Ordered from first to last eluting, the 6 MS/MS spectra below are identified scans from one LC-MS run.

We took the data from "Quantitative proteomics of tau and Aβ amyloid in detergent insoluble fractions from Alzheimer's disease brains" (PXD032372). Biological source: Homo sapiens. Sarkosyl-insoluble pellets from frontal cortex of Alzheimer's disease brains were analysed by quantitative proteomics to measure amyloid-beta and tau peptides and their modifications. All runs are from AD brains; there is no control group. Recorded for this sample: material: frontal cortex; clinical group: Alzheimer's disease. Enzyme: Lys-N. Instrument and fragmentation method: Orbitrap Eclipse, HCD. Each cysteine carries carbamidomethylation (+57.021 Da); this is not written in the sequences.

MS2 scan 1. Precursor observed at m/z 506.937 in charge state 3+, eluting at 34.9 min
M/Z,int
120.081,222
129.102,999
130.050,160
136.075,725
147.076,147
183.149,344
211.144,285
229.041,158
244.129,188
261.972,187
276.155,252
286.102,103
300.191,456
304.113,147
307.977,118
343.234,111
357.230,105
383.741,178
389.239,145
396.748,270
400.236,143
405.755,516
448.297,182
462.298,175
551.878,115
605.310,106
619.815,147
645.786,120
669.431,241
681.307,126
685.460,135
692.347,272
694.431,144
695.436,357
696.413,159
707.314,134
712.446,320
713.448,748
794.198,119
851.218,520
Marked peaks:
276.155  y2
389.239  y3
605.310  y5
692.347  y6
244.129  b2
130.050  y1-H2O
Peptide matches:
  KDKLDQVSSEIKE	0.90

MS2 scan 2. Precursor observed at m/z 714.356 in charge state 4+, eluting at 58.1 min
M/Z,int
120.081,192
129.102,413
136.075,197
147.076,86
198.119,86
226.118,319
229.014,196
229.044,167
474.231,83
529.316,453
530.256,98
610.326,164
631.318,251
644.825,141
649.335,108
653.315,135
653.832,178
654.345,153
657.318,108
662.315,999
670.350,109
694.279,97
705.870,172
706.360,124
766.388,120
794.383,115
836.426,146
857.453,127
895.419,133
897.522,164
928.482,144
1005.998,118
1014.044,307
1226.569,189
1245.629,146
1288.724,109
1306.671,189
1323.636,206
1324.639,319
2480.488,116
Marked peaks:
631.318  y5
794.383  y6
895.419  y7
1226.569  y10
1323.636  y11
662.315  y11++
610.326  b13++
1306.671  b14
653.832  b14++
766.388  b16++
653.315  y11-H2O++
644.825  b14-H2O++
226.118  PQ internal
530.256  PPSFT internal
120.081  imm. F
136.075  imm. Y
1324.639  y11 isotope
Peptide matches:
  KLGHPEALSAGTGSPQPPSFTYAQQRE	0.90

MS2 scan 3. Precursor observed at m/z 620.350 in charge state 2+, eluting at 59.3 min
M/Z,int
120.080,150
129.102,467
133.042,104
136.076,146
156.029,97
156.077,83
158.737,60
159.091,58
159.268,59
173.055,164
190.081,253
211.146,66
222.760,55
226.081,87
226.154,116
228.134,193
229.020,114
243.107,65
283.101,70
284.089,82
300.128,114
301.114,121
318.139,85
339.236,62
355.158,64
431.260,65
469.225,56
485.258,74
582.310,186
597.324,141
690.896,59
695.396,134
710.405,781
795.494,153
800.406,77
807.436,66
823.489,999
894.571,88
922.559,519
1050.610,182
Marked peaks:
190.081  y2
318.139  y3
226.154  b2
339.236  b3
597.324  b5
710.405  b6
823.489  b7
922.559  b8
1050.610  b9
173.055  y2-NH3
300.128  y3-H2O
301.114  y3-NH3
795.494  a7
228.134  VQ internal
243.107  QN internal
469.225  PIEE internal
485.258  IEEI internal
582.310  PIEEI internal
695.396  PIEEII internal
Peptide matches:
  KPIEEIIVQNG	0.99

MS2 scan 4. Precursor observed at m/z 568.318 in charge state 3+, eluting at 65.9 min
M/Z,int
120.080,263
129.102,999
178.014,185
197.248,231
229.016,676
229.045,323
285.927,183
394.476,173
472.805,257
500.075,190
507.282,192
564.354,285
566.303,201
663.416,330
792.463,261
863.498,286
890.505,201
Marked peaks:
564.354  y4
663.416  y5
792.463  y6
863.498  y7
Peptide matches:
  KLQGPQTSAEVYRIL	0.90

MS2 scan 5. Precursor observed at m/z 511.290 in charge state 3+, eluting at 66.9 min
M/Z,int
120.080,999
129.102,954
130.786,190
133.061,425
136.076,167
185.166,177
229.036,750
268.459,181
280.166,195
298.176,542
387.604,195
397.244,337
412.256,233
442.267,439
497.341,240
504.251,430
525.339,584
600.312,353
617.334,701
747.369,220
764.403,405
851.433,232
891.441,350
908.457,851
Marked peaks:
133.061  y1
504.251  y4
617.334  y5
764.403  y6
851.433  y7
908.457  y8
412.256  b4
525.339  b5
600.312  y5-NH3
497.341  a5
280.166  PSL-H2O internal
298.176  PSL internal
397.244  VPSL internal
120.080  imm. F
Peptide matches:
  KVPSLVGSFIRSQN	0.99

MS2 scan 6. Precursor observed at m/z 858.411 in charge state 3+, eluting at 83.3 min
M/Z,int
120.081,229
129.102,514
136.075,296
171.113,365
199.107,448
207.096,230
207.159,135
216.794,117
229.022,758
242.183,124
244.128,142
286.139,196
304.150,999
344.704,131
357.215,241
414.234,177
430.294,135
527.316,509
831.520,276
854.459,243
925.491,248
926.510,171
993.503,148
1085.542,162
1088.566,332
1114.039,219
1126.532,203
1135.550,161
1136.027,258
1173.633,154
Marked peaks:
207.096  y2
304.150  y3
244.128  b2
357.215  b3
414.234  b4
527.316  b5
854.459  b8
925.491  b9
1088.566  b10
1135.550  b21++
286.139  y3-H2O
199.107  b4-NH3++
1126.532  b21-H2O++
171.113  LG internal
136.075  imm. Y
Peptide matches:
  KDLGLPTEAYISVEEVHDDGTPTS	0.90